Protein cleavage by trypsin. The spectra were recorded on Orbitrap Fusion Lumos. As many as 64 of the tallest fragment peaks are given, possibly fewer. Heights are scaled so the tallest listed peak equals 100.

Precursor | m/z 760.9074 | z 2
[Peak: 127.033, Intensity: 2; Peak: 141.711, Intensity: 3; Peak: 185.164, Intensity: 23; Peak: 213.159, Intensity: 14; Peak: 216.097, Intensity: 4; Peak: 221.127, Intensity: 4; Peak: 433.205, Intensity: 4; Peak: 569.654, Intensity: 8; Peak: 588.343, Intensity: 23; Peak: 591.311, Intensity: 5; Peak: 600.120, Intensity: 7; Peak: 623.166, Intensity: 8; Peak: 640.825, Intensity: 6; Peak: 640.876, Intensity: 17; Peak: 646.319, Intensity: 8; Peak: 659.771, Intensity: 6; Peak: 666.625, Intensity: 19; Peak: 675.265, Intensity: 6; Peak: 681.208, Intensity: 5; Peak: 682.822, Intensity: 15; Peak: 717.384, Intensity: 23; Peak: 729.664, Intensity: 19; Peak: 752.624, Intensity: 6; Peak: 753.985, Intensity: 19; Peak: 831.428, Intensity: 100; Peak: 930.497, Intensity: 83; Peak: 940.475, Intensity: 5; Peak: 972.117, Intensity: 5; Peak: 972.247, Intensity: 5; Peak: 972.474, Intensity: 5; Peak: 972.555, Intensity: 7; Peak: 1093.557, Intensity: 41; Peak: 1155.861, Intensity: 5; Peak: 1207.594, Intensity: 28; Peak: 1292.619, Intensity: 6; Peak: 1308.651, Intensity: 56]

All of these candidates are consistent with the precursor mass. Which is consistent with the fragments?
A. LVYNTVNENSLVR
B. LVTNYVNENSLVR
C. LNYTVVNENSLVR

Option B, LVTNYVNENSLVR. The b and y ion matches total 7 for A, 9 for B and 5 for C.

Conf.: almost certain
Explained peaks: 185.164 is a2 | 213.159 is b2 | 216.097 is int TN | 588.343 is y5 | 591.311 is b5 | 646.319 is y11-NH3++ | 717.384 is y6 | 831.428 is y7 | 930.497 is y8 | 1093.557 is y9 | 1207.594 is y10 | 1308.651 is y11